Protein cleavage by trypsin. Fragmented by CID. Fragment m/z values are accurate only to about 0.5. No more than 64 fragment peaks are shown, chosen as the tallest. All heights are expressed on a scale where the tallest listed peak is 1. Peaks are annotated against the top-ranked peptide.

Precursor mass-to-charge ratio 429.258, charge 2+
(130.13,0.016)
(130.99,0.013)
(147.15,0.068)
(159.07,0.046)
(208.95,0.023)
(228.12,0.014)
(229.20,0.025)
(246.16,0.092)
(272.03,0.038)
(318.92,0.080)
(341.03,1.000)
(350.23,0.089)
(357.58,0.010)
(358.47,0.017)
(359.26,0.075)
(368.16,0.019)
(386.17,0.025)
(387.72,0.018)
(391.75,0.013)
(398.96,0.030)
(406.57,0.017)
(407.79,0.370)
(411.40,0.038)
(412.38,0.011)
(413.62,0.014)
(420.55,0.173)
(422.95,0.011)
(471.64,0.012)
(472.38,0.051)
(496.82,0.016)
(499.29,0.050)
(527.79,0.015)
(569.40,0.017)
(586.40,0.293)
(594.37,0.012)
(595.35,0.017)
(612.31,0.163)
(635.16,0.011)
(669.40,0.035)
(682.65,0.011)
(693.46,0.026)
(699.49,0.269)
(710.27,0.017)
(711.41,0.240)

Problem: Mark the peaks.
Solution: 147.15 (y1 +K), 246.16 (y2 +V), 359.26 (y3 +I), 472.38 (y4 +L), 586.40 (y5 +N), 699.49 (y6 +I), 350.23 (y6(2+)), 159.07 (b1 +[+43.0058]-D), 272.03 (b2 +I), 386.17 (b3 +N), 499.29 (b4 +L), 612.31 (b5 +I), 711.41 (b6 +V), 229.20 (y2-NH3), 693.46 (b6-H2O), 420.55 (precursor-H2O(2+))

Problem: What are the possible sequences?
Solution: [+43.0058]-DINLIVK
Conf.: strong

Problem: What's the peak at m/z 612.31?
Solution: m/z 612.31 represents b5, namely the first 5 residues (DINLI), charge 1+.

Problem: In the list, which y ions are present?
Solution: y1, y2, y3, y4, y5 and y6.

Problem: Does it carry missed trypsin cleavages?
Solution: Missed sites: 0.